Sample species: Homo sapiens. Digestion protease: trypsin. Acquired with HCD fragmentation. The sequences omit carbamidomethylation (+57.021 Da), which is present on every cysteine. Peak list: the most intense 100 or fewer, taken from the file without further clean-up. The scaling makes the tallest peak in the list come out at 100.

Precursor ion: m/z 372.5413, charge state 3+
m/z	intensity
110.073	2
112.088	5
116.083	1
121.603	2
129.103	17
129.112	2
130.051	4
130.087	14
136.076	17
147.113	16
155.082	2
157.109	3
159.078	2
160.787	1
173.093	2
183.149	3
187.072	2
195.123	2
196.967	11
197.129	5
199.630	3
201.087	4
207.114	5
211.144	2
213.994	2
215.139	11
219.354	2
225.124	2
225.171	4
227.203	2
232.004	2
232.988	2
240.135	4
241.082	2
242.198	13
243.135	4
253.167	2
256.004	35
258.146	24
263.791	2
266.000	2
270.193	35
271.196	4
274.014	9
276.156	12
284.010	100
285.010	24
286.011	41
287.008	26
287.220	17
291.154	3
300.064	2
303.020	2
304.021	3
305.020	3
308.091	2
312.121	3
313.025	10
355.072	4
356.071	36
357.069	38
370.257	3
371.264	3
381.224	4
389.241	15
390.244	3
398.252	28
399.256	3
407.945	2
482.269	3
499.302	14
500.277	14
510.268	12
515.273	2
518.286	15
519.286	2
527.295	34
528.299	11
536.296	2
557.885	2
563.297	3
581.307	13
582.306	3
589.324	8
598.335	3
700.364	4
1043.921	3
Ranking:
1) RLQEAELEK - 0.99
Modifications: none
Monoisotopic mass: 1114.5982 Da
Error: +3.4 ppm
Neutral mass: 1114.602 Da
Order not fixed by the main ion series: R1-L2
Marked peaks:
112.088 immonium R-NH3
129.103 y1-H2O
129.112 a1
130.087 y1-NH3
147.113 y1
195.123 y3(2+)
199.630 b3(2+)
242.198 a2
253.167 b2-NH3
258.146 y2-H2O
270.193 b2
271.196 b2+i
276.156 y2
291.154 b5-NH3(2+)
370.257 a3
381.224 b3-NH3
389.241 y3
390.244 y3+i
398.252 b3
399.256 b3+i
499.302 a4
500.277 y4-H2O
510.268 b4-NH3
518.286 y4
519.286 y4+i
527.295 b4
528.299 b4+i
581.307 b5-NH3
582.306 b5-NH3+i
589.324 y5
598.335 b5